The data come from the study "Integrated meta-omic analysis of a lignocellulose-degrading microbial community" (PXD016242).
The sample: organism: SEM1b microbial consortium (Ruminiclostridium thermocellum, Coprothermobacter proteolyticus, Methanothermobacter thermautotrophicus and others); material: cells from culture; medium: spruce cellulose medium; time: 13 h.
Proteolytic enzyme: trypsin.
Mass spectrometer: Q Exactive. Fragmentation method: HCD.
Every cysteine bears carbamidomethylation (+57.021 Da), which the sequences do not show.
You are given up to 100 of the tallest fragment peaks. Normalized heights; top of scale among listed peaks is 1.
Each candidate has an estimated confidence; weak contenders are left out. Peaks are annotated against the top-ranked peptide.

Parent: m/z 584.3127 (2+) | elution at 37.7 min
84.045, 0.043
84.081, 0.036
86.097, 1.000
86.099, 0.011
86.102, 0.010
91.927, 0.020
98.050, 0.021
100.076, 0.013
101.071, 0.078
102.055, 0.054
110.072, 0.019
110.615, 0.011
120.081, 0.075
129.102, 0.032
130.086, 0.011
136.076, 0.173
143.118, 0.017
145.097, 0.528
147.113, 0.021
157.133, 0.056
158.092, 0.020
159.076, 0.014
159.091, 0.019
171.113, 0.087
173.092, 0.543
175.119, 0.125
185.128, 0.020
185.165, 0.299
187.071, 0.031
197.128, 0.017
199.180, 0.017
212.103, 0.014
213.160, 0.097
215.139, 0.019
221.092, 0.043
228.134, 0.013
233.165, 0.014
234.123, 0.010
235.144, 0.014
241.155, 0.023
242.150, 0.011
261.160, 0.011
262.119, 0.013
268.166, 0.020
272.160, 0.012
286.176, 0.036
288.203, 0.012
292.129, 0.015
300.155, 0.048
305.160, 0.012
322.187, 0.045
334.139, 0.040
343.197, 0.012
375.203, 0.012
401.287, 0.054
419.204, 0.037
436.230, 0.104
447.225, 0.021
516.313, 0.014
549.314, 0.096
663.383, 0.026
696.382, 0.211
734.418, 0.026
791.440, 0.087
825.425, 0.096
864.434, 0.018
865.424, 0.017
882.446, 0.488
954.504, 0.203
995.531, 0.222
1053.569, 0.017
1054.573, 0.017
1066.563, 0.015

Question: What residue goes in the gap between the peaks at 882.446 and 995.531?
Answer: The gap comes to 113.085. The residue that fits is leucine or isoleucine (L/I), residue mass 113.084.

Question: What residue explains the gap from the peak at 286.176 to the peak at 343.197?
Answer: Between the peaks lies a gap of 57.021, matching glycine (G), for which the residue mass is 57.021.

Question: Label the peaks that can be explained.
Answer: 175.119 = y1, 322.187 = y2, 436.230 = y3, 549.314 = y4, 696.382 = y5, 825.425 = y6, 882.446 = y7, 995.531 = y8, 1066.563 = y9, 173.092 = b2, 286.176 = b3, 343.197 = b4, 158.092 = y1-NH3, 305.160 = y2-NH3, 419.204 = y3-NH3, 864.434 = y7-H2O, 865.424 = y7-NH3, 268.166 = b3-H2O, 145.097 = a2, 143.118 = int LG-CO, 157.133 = int AL-CO, 159.076 = int GE-CO, 171.113 = int LG, 185.128 = int AL, 187.071 = int GE, 228.134 = int IN, 233.165 = int FI-CO, 234.123 = int NF-CO, 242.150 = int ALG, 261.160 = int FI, 262.119 = int NF, 300.155 = int LGE, 334.139 = int GEF, 375.203 = int FIN, 447.225 = int LGEF, 84.045 = imm. E-H2O, 86.097 = imm. L/I, 102.055 = imm. E, 120.081 = imm. F

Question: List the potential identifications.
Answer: TALGEFINFR
Estimated confidence: near certain, 99%

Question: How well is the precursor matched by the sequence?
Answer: The computed m/z is 584.3115; the error is therefore +2.1 ppm.

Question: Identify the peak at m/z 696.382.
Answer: Peak m/z 696.382 -> y5: the last 5 residues (FINFR), charge 1+.

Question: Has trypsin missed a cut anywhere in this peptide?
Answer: Count: 0.